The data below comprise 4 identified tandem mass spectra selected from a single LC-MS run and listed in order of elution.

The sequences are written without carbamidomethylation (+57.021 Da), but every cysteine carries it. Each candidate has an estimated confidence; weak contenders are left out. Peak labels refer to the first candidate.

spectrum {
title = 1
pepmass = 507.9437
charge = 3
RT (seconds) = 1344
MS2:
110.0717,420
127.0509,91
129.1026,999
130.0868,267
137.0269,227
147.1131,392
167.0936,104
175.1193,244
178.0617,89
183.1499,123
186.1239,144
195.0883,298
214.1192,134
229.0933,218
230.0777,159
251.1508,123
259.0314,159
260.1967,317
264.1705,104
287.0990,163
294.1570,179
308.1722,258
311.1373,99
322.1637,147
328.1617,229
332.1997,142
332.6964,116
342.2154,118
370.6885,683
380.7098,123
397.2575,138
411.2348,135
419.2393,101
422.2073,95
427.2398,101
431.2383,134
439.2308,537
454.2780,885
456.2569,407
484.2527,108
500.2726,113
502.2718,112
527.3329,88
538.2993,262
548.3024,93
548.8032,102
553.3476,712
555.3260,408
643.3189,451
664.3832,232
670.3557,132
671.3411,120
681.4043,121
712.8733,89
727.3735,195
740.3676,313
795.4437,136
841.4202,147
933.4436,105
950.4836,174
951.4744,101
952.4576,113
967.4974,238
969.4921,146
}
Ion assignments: 147.1131 = y1 | 260.1967 = y2 | 397.2575 = y3 | 454.2780 = y4 | 553.3476 = y5 | 681.4043 = y6 | 795.4437 = y7 | 967.4974 = y9 | 484.2527 = y9++ | 342.2154 = b3 | 456.2569 = b4 | 555.3260 = b5 | 670.3557 = b6 | 727.3735 = b7 | 841.4202 = b8 | 129.1026 = y1-H2O | 130.0868 = y1-NH3 | 664.3832 = y6-NH3 | 332.6964 = y6-NH3++ | 439.2308 = b4-NH3 | 538.2993 = b5-NH3 | 951.4744 = b9-H2O | 952.4576 = b9-NH3 | 527.3329 = a5 | 502.2718 = parent-NH3+++ | 167.0936 = int(GH-CO) | 186.1239 = int(VN-CO) | 195.0883 = int(GH) | 214.1192 = int(VN) | 229.0933 = int(NN) | 251.1508 = int(HL) | 287.0990 = int(N[Deamidated]GN) | 294.1570 = int(VGH) | 308.1722 = int(GHL) | 328.1617 = int(VNN) | 110.0717 = imm. H
Match: KVNNVN[Deamidated]GNQVGHLK
Est. probability: 0.99
Mass error: +2.2 ppm | Observed mass: 1520.809 Da

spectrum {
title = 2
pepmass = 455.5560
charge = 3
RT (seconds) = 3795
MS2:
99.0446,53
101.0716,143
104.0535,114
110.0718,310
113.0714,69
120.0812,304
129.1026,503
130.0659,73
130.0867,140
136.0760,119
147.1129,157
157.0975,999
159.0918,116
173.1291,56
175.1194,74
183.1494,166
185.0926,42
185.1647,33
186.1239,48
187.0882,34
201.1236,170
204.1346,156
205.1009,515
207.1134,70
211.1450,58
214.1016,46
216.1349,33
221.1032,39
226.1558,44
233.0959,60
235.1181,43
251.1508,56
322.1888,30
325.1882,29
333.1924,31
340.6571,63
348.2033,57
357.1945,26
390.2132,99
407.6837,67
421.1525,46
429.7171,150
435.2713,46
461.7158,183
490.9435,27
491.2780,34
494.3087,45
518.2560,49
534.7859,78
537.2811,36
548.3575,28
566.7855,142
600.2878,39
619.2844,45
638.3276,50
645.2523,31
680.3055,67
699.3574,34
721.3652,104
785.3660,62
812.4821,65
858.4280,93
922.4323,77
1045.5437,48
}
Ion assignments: 147.1129 = y1 | 204.1346 = y2 | 390.2132 = y3 | 537.2811 = y4 | 638.3276 = y5 | 785.3660 = y6 | 922.4323 = y7 | 461.7158 = y7++ | 518.2560 = y8++ | 566.7855 = y9++ | 233.0959 = b2 | 129.1026 = y1-H2O | 130.0867 = y1-NH3 | 186.1239 = y2-H2O | 721.3652 = y6-CH4SO | 858.4280 = y7-CH4SO | 429.7171 = y7-CH4SO++ | 534.7859 = y9-CH4SO++ | 205.1009 = a2 | 348.2033 = int(PLH) | 104.0535 = imm. M | 110.0718 = imm. H | 120.0812 = imm. F | 159.0918 = imm. W
Match: TMPLHM[Oxidation]TFWGK
Est. probability: 0.99
Mass error: +3.3 ppm | Observed mass: 1363.646 Da

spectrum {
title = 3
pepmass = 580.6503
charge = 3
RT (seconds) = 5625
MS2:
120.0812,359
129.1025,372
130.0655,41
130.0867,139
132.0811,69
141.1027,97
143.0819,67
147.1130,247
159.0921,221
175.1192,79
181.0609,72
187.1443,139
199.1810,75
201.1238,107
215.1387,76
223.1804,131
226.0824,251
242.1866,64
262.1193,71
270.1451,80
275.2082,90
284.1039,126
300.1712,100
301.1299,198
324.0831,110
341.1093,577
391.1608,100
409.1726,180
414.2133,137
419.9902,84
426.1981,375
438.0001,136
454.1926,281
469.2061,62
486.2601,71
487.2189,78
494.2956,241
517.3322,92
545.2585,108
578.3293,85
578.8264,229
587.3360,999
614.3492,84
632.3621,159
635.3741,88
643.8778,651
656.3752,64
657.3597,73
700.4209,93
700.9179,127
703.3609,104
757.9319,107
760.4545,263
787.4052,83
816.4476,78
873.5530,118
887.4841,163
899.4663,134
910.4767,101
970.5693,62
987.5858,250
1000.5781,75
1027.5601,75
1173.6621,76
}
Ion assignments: 147.1130 = y1 | 275.2082 = y2 | 517.3322 = y4 | 632.3621 = y5 | 760.4545 = y6 | 987.5858 = y8 | 494.2956 = y8++ | 1173.6621 = y9 | 587.3360 = y9++ | 643.8778 = y10++ | 700.4209 = y11++ | 757.9319 = y12++ | 226.0824 = b2 | 341.1093 = b3 | 454.1926 = b4 | 129.1025 = y1-H2O | 130.0867 = y1-NH3 | 614.3492 = y5-H2O | 578.3293 = y9-H2O++ | 578.8264 = y9-NH3++ | 324.0831 = b3-NH3 | 426.1981 = a4 | 242.1866 = int(IK) | 300.1712 = int(IW) | 301.1299 = int(WN) | 414.2133 = int(IWN) | 486.2601 = int(IKDE) | 159.0921 = imm. W | 700.9179 = y11++ isotope
Match: [Gln->pyro-Glu]-QNDLIWNIKDELKK
Est. probability: 0.99
Mass error: +2.1 ppm | Observed mass: 1738.929 Da

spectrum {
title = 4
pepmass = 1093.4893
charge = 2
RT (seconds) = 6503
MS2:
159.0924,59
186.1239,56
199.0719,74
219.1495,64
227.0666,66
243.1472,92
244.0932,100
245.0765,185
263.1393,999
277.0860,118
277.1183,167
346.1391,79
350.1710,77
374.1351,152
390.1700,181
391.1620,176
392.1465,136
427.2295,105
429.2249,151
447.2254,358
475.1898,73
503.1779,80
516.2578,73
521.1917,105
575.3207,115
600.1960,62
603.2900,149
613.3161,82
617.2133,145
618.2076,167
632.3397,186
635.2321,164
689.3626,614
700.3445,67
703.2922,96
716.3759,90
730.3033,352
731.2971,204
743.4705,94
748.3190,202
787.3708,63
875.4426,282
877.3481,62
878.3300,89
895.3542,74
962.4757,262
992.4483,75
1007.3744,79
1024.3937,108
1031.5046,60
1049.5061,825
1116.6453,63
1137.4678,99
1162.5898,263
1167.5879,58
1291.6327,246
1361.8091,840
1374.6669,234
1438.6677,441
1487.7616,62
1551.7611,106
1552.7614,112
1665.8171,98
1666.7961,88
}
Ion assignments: 263.1393 = y2 | 350.1710 = y3 | 447.2254 = y4 | 575.3207 = y5 | 632.3397 = y6 | 689.3626 = y7 | 875.4426 = y8 | 962.4757 = y9 | 1049.5061 = y10 | 1162.5898 = y11 | 1291.6327 = y12 | 1438.6677 = y13 | 1551.7611 = y14 | 245.0765 = b2 | 392.1465 = b3 | 521.1917 = b4 | 635.2321 = b5 | 748.3190 = b6 | 895.3542 = b7 | 1024.3937 = b8 | 1137.4678 = b9 | 1031.5046 = y10-H2O | 516.2578 = y10-H2O++ | 1374.6669 = y13-CH4SO | 1487.7616 = y14-CH4SO | 227.0666 = b2-H2O | 374.1351 = b3-H2O | 503.1779 = b4-H2O | 618.2076 = b5-NH3 | 730.3033 = b6-H2O | 731.2971 = b6-NH3 | 877.3481 = b7-H2O | 878.3300 = b7-NH3 | 1007.3744 = b8-NH3 | 186.1239 = int(GK) | 243.1472 = int(GGK) | 244.0932 = int(EN) | 277.0860 = int(M[Oxidation]E) | 277.1183 = int(FE) | 390.1700 = int(IM[Oxidation]E) | 391.1620 = int(FEN) | 429.2249 = int(WGGK) | 159.0924 = imm. W | 1552.7614 = y14 isotope
Match: EDFENIM[Oxidation]EISSWGGKPSPF
Est. probability: 0.99
Mass error: -1.5 ppm | Observed mass: 2184.964 Da

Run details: The sample under study is from Homo sapiens. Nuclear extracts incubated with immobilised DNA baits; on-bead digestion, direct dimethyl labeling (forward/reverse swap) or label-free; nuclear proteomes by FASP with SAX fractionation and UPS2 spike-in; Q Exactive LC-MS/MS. Dissociation method: HCD.